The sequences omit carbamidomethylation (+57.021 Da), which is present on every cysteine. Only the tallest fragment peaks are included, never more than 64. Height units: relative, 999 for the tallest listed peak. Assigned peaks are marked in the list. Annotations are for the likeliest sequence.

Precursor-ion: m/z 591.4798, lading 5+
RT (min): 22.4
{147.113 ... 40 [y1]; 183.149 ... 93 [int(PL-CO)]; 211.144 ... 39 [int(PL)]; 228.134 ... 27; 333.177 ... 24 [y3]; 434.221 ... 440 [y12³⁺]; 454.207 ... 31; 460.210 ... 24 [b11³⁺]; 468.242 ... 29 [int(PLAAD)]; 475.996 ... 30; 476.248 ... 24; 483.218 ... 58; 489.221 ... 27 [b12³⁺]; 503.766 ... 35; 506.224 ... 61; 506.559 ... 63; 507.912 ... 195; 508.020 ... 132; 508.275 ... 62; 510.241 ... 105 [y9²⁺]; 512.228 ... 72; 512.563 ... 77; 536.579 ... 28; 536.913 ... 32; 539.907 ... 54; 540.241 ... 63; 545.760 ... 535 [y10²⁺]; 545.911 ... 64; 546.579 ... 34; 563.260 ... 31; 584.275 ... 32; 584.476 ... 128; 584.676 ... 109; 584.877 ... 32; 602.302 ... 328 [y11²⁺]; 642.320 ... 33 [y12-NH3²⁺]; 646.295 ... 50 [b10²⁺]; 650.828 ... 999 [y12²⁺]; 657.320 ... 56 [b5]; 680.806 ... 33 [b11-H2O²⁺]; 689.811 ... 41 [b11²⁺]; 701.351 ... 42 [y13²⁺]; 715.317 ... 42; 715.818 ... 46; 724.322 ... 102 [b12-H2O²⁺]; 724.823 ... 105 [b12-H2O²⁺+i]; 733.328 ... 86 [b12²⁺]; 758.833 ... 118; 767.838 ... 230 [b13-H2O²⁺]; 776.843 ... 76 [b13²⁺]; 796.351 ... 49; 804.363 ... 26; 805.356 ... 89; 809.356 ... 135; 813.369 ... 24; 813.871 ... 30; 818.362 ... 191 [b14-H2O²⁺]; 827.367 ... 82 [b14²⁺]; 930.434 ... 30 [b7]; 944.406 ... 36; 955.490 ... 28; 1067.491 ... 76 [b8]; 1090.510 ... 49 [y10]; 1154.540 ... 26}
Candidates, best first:
#1 IREEELCHHSSSSTPLAADRESQGEK (0.99)
Chemical formula: C119H193N39O47S
Calculated mass: 2952.3632 Da
Precursor mass error: -0.2 ppm
Explained intensity: 65%
Bonds covered: 13 of 25
Source protein: Nuclear envelope pore membrane protein POM 121 (POM121, Q96HA1)
Residues whose order the peaks leave open: I1-E5, L6-C7, H9-S10, A18-Q23, G24-E25

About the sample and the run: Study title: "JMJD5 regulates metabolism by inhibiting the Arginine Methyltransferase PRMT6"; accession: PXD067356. The study covers Homo sapiens and Mus musculus. The sample: genotype: JMJD5 catalytically dead mutant. Enzyme: trypsin. Acquisition: HCD on Orbitrap Fusion Lumos.